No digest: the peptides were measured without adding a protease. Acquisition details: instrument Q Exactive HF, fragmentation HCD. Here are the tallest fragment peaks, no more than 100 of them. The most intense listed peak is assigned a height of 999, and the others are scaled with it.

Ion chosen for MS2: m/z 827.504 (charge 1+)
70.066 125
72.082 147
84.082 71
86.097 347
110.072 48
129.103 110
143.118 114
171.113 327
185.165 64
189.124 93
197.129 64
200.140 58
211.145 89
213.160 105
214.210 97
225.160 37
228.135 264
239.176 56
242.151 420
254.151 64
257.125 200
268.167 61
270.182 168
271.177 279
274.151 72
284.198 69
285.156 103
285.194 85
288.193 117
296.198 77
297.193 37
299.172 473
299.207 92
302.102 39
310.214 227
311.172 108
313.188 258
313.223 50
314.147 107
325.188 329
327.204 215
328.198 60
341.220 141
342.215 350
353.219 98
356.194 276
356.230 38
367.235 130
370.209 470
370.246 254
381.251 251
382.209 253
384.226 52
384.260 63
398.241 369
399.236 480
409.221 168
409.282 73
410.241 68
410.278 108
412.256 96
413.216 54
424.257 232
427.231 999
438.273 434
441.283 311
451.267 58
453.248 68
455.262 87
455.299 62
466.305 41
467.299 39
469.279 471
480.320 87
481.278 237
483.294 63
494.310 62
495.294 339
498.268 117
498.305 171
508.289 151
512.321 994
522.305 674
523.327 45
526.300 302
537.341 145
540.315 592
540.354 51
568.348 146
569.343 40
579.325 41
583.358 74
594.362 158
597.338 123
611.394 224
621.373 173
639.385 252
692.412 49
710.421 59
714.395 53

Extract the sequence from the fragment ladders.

At charge 1+, a precursor m/z of 827.504 gives a neutral mass of 826.497 Da.

The b series goes from the N-terminus, and its starting value is a proton (1.007):
b2 171.113: +170.106 = possibly A + V, or G + L/I
b3 242.151: +71.038 = A
b4 313.188: +71.037 = A
b5 370.209: +57.021 = G
b6 427.231: +57.022 = G
b7 540.315: +113.084 = L/I
b8 639.385: +99.070 = V
b9 710.421: +71.036 = A
How far from the last b ion to MH+ minus water? 99.07 = V

So far the sequence reads [170.106]AAGGLVAV, with masses in place of the unread parts. Each L may be isoleucine.

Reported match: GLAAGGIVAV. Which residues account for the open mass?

170.106 = GL (calculated 170.106)
The peptide's calculated mass is 826.491 Da.

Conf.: very high, 98%
Assignments: 72.082 [Imm-V], 86.097 [Imm-L/I], 143.118 [a2], 171.113 [b2], 189.124 [y2], 228.135 [GGI internal], 242.151 [b3], 257.125 [AAGG internal], 270.182 [y3-H2O], 284.198 [IVA internal], 285.194 [a4], 288.193 [y3], 299.172 [AGGI internal], 313.188 [b4], 327.204 [GGIV internal], 341.220 [GIVA internal], 342.215 [a5], 370.209 [b5], 399.236 [a6], 409.221 [b6-H2O], 427.231 [b6], 512.321 [a7], 522.305 [b7-H2O], 540.315 [b7], 611.394 [a8], 621.373 [b8-H2O], 639.385 [b8], 692.412 [b9-H2O], 710.421 [b9]